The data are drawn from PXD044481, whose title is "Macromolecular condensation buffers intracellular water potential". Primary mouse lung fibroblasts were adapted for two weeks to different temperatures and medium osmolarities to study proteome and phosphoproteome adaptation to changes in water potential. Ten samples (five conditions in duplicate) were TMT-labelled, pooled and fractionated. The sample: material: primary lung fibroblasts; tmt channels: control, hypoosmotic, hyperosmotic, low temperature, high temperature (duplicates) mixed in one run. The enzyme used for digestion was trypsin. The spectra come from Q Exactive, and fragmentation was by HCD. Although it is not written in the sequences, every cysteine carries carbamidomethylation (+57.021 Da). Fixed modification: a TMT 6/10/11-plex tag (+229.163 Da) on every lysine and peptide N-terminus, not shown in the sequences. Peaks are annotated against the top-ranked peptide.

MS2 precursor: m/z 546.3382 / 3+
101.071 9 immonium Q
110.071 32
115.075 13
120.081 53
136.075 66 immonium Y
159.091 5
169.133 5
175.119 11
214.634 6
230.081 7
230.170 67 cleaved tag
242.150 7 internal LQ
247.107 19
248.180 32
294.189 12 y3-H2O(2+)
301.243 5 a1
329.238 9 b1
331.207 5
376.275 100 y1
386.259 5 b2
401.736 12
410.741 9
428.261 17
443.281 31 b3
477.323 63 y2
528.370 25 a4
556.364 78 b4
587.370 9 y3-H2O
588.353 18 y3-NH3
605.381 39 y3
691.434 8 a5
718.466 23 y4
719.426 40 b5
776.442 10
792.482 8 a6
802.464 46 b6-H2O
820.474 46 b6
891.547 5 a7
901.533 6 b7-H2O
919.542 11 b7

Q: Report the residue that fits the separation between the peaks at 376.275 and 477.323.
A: The gap amounts to 101.048; the matching residue is threonine (T) at residue mass 101.048.

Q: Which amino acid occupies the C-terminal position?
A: Lysine, symbol K.

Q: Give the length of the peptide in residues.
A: 11 amino acid residues.

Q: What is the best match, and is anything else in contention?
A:
1. VGGIYTVLQTK	very strong

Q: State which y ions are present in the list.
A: y1, y2, y3 and y4.

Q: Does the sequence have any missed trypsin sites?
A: Count: 0.

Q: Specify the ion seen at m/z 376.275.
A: At m/z 376.275: y1, corresponding to the last residue (K), charge 1+.

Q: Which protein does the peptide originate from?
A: Glycogen [starch] synthase, muscle (Gys1, Q9Z1E4), residues 40 to 50.